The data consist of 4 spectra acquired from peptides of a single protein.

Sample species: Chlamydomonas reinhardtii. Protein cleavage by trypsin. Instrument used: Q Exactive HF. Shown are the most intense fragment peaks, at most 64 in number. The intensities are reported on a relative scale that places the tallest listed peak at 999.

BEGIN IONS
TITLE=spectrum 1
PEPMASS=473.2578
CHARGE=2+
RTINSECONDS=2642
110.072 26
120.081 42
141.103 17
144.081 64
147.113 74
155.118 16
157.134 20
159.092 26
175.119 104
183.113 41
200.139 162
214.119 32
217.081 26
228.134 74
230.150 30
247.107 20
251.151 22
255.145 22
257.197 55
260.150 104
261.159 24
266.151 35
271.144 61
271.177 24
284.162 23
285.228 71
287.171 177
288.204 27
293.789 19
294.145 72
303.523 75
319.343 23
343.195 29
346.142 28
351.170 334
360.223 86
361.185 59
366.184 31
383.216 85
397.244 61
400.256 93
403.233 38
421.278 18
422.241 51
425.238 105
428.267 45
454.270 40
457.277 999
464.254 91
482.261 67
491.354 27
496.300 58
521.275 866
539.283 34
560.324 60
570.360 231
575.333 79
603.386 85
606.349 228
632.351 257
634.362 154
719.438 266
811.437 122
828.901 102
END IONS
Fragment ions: y1 = 147.113, y2 = 294.145, y3 = 351.170, y4 = 464.254, y5 = 521.275, y6 = 634.362, b4 = 425.238, b5 = 482.261, y2-CH4SO = 230.150, y3-CH4SO = 287.171, y4-CH4SO = 400.256, y5-CH4SO = 457.277, y6-CH4SO = 570.360, a3 = 284.162, a4 = 397.244, a5 = 454.270, int(GIG) = 228.134
Top candidate: [-17.0265]-QSLLGIGM[+15.9949]K (prob. 99%)

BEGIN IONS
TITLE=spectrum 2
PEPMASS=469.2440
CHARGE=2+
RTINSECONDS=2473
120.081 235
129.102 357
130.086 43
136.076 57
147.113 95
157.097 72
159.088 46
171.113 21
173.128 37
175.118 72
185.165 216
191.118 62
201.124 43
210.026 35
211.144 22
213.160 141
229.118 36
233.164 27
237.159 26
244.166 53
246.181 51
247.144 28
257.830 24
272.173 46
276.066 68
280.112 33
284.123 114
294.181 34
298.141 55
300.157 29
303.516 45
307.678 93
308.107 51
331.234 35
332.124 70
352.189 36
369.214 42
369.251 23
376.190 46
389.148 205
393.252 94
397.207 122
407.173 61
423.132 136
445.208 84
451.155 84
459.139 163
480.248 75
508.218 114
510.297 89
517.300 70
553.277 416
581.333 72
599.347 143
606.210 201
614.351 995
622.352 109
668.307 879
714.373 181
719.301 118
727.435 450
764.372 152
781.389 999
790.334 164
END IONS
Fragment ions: y1 = 147.113, y2 = 246.181, y3 = 393.252, y4 = 553.277, y5 = 668.307, y6 = 781.389, b2 = 157.097, y1-NH3 = 130.086, y6-NH3 = 764.372, a2 = 129.102, int(LDC[+57.0215]) = 389.148, int(C[+57.0215]FV) = 407.173, int(DC[+57.0215]F) = 423.132, imm(F) = 120.081
Top candidate: GVLDC[+57.0215]FVK (prob. 99%)

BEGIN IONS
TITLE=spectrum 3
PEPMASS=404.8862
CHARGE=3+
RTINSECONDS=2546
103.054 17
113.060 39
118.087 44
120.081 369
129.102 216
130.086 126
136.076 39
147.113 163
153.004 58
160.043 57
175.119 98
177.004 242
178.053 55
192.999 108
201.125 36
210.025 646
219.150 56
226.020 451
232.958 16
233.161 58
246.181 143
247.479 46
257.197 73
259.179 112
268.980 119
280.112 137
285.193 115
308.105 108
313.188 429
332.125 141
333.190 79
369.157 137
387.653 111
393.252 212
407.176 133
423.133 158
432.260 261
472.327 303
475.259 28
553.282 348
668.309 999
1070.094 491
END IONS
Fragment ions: y1 = 147.113, y2 = 246.181, y3 = 393.252, y4 = 553.282, y5 = 668.309, b3 = 333.190, b4 = 432.260, y1-H2O = 129.102, y1-NH3 = 130.086, int(KGV) = 285.193, int(C[+57.0215]FV) = 407.176, int(DC[+57.0215]F) = 423.133, imm(F) = 120.081
Top candidate: FKGVLDC[+57.0215]FVK (prob. 99%)

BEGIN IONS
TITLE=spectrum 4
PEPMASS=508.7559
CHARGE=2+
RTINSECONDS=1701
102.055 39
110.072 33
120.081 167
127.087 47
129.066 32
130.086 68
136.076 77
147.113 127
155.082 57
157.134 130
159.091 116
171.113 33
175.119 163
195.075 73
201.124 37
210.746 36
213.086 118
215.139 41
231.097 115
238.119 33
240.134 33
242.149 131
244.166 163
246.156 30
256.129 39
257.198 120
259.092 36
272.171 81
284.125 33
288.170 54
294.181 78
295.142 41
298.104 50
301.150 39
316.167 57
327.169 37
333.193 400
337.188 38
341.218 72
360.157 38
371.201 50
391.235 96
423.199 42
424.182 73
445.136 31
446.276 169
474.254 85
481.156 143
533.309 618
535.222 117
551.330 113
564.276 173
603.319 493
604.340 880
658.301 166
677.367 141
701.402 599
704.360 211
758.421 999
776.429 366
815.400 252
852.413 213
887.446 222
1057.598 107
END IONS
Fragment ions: y1 = 147.113, y2 = 333.193, y3 = 446.276, y4 = 533.309, y5 = 604.340, y6 = 701.402, y7 = 758.421, b2 = 259.092, y1-NH3 = 130.086, y2-NH3 = 316.167, y7-NH3²⁺ = 371.201, b3-H2O = 298.104, a1 = 102.055, a2 = 231.097, int(GP-CO) = 127.087, int(GP) = 155.082, int(SL) = 201.124, int(PAS-H2O) = 238.119, int(PAS) = 256.129, int(EGP) = 284.125, imm(W) = 159.091
Top candidate: EEGPASLWK (prob. 99%)

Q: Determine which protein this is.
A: Uncharacterized protein (CHLRE_06g278750v5, A8J1X0).

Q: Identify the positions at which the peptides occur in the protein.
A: EEGPASLWK (63-71), QSLLGIGMK (197-205), FKGVLDCFVK (244-253), GVLDCFVK (246-253).

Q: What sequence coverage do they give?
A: That is 28 of 298 residues, so 9%.